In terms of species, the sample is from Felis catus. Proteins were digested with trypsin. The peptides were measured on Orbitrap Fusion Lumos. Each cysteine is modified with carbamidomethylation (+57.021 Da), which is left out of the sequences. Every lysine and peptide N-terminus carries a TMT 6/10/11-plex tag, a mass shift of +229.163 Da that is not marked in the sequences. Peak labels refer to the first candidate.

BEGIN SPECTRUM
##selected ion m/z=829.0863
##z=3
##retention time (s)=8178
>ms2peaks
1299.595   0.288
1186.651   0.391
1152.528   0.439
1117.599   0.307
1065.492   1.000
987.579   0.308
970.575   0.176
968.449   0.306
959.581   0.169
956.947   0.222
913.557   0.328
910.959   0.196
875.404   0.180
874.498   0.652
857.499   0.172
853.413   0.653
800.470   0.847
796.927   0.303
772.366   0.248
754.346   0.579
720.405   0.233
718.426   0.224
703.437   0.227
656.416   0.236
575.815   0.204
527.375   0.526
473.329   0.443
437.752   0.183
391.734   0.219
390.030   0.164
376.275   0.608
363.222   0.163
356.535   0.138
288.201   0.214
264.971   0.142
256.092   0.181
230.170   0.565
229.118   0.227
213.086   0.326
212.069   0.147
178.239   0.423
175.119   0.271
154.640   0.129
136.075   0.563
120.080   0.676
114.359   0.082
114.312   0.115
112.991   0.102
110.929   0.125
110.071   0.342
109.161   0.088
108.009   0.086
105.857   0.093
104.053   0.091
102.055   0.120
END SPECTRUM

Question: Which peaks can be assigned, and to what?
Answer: 175.12 = y1, 754.35 = y7, 853.41 = y8, 968.45 = y9, 1065.49 = y10, 1152.53 = y11, 1299.60 = y12, 527.38 = b3, 656.42 = b4, 800.47 = b6, 913.56 = b7, 970.58 = b8, 1186.65 = b10, 213.09 = int PD, 102.06 = E immonium, 120.08 = F immonium, 136.08 = Y immonium, 230.17 = tag ion

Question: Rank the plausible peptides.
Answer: ALIESGLGTDFSPDVGYNGSTR
Match confidence: 99%

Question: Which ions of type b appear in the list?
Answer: b3, b4, b6, b7, b8 and b10.

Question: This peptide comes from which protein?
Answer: Pitrilysin metalloproteinase 1 (PITRM1, A0ABI7Z466), residues 362 to 383.